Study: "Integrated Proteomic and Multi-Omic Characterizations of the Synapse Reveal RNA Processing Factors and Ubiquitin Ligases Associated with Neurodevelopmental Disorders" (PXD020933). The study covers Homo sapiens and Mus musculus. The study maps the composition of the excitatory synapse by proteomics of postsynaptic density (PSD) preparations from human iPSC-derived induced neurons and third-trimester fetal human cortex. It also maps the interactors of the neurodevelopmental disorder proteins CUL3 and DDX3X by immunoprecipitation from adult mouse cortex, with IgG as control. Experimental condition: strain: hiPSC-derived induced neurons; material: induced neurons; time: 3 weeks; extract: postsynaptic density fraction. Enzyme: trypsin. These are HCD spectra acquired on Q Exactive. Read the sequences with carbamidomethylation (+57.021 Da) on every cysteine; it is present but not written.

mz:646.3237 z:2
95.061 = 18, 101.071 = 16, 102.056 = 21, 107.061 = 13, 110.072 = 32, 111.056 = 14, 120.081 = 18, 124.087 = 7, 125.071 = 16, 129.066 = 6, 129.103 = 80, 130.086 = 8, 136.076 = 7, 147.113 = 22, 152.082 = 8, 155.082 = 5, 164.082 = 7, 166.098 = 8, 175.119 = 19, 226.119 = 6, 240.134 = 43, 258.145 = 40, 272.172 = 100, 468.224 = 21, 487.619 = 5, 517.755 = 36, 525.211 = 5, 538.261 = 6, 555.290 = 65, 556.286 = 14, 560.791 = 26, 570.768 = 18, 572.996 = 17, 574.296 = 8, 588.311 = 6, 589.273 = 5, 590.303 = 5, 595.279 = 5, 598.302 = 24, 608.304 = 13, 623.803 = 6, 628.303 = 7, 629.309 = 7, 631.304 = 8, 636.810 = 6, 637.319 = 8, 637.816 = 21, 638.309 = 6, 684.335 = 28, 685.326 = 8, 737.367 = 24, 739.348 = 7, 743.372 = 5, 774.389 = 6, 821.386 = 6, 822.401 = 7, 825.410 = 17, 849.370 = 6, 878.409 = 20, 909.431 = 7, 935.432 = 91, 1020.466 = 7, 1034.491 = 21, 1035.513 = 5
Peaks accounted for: y1+ (175.119); y2+ (272.172); y5+ (555.290); y6+ (684.335); y7+ (821.386); y8+ (878.409); y9+ (935.432); y9++ (468.224); y10+ (1034.491); y10++ (517.755); y11++ (574.296); b3+ (258.145); b7+ (608.304); b8+ (737.367); b11+ (1020.466); y5-NH3+ (538.261); b3-H2O+ (240.134); b7-H2O+ (590.303); precursor-H2O++ (637.319); precursor-NH3++ (637.816); int PG (155.082); imm(E) (102.056); imm(H) (110.072)
Assignment: GSIVGGHEPGEPR (prob. 0.99)
Modifications: none
Formula: C54H86N18O19
Explained intensity: 57%
Bond coverage: 9 of 12
Species: Homo sapiens
Precursor neutral mass: 1290.633 Da